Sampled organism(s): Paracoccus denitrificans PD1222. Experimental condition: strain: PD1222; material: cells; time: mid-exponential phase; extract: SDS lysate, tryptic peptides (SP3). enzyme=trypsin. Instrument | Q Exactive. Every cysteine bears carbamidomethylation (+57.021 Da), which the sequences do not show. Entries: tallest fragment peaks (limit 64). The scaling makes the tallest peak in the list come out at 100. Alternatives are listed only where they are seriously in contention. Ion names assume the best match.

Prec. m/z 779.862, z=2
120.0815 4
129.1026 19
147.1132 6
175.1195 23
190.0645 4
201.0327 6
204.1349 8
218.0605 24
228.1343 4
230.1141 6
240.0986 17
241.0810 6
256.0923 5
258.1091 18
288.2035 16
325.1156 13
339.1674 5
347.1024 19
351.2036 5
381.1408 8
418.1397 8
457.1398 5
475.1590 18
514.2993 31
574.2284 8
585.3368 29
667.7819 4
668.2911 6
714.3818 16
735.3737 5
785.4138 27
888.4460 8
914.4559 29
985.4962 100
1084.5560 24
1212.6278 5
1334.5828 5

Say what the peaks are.
175.1195: y1, 288.2035: y2, 514.2993: y4, 585.3368: y5, 714.3818: y6, 785.4138: y7, 914.4559: y8, 985.4962: y9, 1084.5560: y10, 1212.6278: y11, 218.0605: b2, 347.1024: b3, 475.1590: b4, 574.2284: b5, 190.0645: a2, 228.1343: QV internal, 230.1141: EQ-CO internal, 240.0986: EQ-H2O internal, 258.1091: EQ internal, 418.1397: CEQ internal

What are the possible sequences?
GCEQVAEAEAPELR (high)

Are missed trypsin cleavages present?
No site was missed.

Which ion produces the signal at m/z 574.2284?
It is b5 at m/z 574.2284: the first 5 residues (GCEQV), charge 1+.

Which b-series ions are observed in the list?
b2, b3, b4 and b5.